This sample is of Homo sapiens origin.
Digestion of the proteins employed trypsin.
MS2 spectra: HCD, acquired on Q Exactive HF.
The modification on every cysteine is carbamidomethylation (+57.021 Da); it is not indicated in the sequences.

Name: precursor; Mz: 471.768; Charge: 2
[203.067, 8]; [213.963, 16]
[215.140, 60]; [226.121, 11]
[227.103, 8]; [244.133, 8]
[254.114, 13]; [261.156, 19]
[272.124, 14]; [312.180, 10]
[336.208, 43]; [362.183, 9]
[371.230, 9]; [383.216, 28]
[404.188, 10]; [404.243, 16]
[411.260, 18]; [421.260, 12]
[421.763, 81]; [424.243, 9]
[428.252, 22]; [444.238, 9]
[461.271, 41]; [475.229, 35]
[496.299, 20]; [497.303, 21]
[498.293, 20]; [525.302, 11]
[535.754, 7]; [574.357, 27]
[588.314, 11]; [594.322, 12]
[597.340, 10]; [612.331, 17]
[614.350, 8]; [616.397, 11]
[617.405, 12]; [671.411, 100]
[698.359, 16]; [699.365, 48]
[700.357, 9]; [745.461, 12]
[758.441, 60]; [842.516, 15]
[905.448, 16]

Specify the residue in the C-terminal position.
K (lysine).

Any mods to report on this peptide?
Yes, it is modified: lactylation on K6.

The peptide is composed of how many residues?
Length: 8 residues.

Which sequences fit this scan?
SPSPLK[Lactyl]NK
ID confidence: good, 90%
Not ruled out: none

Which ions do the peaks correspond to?
y5 (671.411); y6 (758.441); y5(2+) (336.208); y3 (461.271); y4 (574.357); y7(2+) (428.252); int SPLK[Lactyl] (498.293); y2 (261.156); int PLK[Lactyl] (411.260); b3 (272.124); b3-H2O (254.114); int PLK[Lactyl]N (525.302); a3 (244.133)

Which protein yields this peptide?
Pre-mRNA cleavage complex 2 protein Pcf11 (PCF11, O94913), residues 370 to 377.

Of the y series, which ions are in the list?
y2, y3, y4, y5, y6 and y7.